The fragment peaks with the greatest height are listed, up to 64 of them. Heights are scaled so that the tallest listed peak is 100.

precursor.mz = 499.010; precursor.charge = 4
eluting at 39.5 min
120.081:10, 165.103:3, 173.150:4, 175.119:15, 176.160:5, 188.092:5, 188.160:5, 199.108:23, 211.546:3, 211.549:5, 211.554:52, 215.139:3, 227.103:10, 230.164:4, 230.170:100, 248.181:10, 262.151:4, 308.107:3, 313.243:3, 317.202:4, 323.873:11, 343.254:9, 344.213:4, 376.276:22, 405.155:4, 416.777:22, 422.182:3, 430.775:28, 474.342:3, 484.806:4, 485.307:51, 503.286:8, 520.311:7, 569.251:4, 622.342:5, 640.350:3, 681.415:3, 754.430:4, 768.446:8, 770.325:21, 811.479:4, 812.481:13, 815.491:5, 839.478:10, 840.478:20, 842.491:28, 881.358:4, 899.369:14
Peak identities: 230.170 tag ion, 430.775 b3++, 770.325 y6, 175.119 y1, 899.369 y7, 120.081 immonium F, 343.254 b1, 503.286 b2, 569.251 y4, 881.358 y7-H2O, 405.155 y3-NH3, 262.151 y2, 422.182 y3
Matches:
1. (tmt)-IC(cam)K(tmt)HPESNFC(cam)SR (prob. 99%)
Modifications: a TMT 6/10/11-plex tag on the N-terminus, carbamidomethylation on C2, a TMT 6/10/11-plex tag on K3 and carbamidomethylation on C10; Formula: C79[13C]8H139N23[15N]2O24S2; Matched intensity: 38%; Backbone bonds with an ion: 9 of 11; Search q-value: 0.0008; Order not fixed by the main ion series: H4-P5, S7-N8

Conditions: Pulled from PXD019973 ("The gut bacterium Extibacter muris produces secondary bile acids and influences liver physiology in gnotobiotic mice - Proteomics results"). Origin (species): Mus musculus. Sample conditions: material: liver. The peptides result from digestion with trypsin. The peptides were measured on Q Exactive HF.